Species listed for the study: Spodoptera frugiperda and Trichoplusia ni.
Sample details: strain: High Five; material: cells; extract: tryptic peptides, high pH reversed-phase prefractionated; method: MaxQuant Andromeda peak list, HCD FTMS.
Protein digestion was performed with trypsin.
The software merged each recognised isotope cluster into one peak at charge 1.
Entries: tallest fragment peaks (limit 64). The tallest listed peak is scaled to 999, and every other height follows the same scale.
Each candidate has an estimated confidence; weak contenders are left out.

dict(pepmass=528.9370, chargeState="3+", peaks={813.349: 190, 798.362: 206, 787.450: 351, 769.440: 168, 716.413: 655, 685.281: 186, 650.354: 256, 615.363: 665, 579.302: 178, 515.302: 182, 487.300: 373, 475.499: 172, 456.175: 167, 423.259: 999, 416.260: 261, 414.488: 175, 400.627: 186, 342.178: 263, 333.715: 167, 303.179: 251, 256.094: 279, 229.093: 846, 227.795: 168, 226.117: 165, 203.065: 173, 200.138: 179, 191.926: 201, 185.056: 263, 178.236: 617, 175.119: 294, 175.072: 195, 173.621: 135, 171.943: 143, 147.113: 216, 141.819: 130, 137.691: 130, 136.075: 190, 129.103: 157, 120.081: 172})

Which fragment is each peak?
  175.119 y1+
  303.179 y3+
  416.260 y4+
  487.300 y5+
  615.363 y6+
  716.413 y7+
  787.450 y8+
  203.065 b2+
  685.281 b7+
  798.362 b8+
  769.440 y8-H2O+
  185.056 b2-H2O+
  256.094 b3-H2O+
  175.072 a2+
  226.117 int. PQ

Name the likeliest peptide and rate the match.
DSAEGPQLATQALGAR - 0.99

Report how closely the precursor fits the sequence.
Expected m/z 528.9374; deviation -0.7 ppm.

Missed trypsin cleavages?
No site was missed.

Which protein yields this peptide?
ADP-ribosylation factor-binding protein GGA2 isoform X1 (LOC113501700, A0A7E5WDF8, Trichoplusia ni), residues 37 to 52.

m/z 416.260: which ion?
The ion observed at m/z 416.260 is y4+. It represents the last 4 residues (LGAR), charge 1+.